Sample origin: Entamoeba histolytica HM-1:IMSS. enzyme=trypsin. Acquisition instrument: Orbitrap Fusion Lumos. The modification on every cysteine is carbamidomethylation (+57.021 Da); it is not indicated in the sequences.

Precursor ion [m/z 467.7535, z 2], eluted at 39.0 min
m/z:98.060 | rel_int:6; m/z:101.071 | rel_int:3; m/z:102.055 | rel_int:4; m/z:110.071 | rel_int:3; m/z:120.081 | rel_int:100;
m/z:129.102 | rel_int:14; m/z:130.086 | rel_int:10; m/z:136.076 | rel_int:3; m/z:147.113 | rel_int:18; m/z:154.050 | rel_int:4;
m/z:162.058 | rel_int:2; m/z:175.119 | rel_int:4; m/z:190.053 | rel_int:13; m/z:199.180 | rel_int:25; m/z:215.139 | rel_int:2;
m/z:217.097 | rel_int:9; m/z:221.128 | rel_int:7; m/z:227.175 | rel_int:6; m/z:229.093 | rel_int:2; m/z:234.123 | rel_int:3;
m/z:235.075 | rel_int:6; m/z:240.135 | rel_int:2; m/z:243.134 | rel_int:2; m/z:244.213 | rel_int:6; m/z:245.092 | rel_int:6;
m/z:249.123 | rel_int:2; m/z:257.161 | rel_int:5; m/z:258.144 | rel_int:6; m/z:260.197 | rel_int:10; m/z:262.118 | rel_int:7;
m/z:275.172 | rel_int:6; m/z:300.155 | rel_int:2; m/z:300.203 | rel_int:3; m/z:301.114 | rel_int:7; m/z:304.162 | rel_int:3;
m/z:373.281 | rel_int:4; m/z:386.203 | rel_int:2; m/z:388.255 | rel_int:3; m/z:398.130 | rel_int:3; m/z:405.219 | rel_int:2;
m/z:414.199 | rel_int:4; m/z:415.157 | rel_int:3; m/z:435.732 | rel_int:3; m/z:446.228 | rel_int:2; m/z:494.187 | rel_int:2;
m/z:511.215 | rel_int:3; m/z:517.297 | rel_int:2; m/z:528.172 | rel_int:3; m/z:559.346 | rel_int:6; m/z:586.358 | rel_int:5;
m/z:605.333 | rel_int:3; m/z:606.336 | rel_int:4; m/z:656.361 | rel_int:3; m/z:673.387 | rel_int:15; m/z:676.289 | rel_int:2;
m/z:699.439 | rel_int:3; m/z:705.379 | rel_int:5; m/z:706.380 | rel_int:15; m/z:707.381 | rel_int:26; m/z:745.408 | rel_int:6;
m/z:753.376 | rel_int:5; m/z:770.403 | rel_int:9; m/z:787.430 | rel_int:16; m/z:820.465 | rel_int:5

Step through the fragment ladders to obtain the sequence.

The neutral mass calculated from the precursor m/z 467.7535 and charge 2+ is 933.492 Da.

y ions read from the C-terminal end; the starting point is water plus a proton (19.018):
y1 147.113: +128.095 = K
y2 260.197: +113.084 = L/I
y3 373.281: +113.084 = L/I
y? 559.346: +186.065 = maybe W, or A + D, or E + G; order not shown
y? 673.387: +114.041 = N
y? 787.430: +114.043 = N
MH+ - last y ion: 147.07 = F

Result: FNN[186.065]LLK, incomplete where a mass is shown. Mass does not tell L from I, so L stands for either.

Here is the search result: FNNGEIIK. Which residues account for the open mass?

The gap of 186.065 is GE, calculated 186.064.
Total: 933.492 Da calculated, 933.492 Da from the precursor.

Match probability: 0.99
Matched peaks: 102.055 -> immonium E | 120.081 -> immonium F | 129.102 -> y1-H2O | 130.086 -> y1-NH3 | 147.113 -> y1 | 199.180 -> int. II-CO | 215.139 -> int. EI-CO | 227.175 -> int. II | 229.093 -> int. NN | 234.123 -> a2 | 243.134 -> int. EI | 245.092 -> b2-NH3 | 260.197 -> y2 | 262.118 -> b2 | 300.155 -> int. GEI | 301.114 -> int. NGE | 373.281 -> y3 | 414.199 -> int. NGEI | 415.157 -> int. NNGE | 559.346 -> y5 | 656.361 -> y6-NH3 | 673.387 -> y6 | 770.403 -> y7-NH3 | 787.430 -> y7